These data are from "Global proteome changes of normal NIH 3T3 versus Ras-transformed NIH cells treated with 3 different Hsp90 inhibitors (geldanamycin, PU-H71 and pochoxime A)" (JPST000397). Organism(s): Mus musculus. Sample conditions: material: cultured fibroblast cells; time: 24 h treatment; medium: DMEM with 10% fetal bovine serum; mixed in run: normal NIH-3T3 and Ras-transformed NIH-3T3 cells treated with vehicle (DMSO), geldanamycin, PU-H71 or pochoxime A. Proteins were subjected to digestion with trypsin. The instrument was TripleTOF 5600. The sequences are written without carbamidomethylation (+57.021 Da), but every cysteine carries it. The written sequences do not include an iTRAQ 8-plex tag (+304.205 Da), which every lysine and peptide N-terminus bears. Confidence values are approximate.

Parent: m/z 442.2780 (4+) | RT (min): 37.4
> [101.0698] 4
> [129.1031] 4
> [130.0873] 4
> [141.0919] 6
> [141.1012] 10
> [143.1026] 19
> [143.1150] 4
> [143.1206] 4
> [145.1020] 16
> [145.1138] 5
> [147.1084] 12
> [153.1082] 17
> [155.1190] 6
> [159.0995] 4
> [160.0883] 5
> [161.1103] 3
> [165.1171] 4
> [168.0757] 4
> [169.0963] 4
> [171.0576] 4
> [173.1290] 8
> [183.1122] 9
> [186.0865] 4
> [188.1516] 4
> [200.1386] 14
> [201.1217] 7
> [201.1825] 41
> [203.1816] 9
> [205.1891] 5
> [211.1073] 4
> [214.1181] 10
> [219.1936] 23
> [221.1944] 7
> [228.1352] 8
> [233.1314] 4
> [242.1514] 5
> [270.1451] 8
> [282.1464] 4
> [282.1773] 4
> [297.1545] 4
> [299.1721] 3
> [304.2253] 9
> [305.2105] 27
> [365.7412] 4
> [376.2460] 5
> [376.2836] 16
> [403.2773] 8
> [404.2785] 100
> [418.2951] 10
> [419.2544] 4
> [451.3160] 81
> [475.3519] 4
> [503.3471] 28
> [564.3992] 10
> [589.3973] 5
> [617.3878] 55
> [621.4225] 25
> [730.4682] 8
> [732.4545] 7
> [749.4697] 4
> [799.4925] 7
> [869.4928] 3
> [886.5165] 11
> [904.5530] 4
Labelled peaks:
ion	m/z
y1+ +K	451.3160
y2+ +L	564.3992
y3+ +G	621.4225
y4+ +Q	749.4697
b1+ +V	404.2785
b2+ +V	503.3471
b3+ +N	617.3878
b4+ +I	730.4682
y4-NH3+	732.4545
b5-H2O+	799.4925
b6-H2O+	886.5165
a1+	376.2836
a2+	475.3519
a3+	589.3973
IS-CO internal	173.1290
IS-H2O internal	183.1122
QG internal	186.0865
NI-CO internal	200.1386
IS internal	201.1217
VN internal	214.1181
NI internal	228.1352
LQG internal	299.1721
imm Q	101.0698
cleaved tag	305.2105
Peptide: VVNISSLQGLK [0.99]
Molecular formula: C65[13C]14H140N20[15N]2O22
Backbone bonds with an ion: 8 of 10
Taxon: Mus musculus
Neutral mass: 1765.083 Da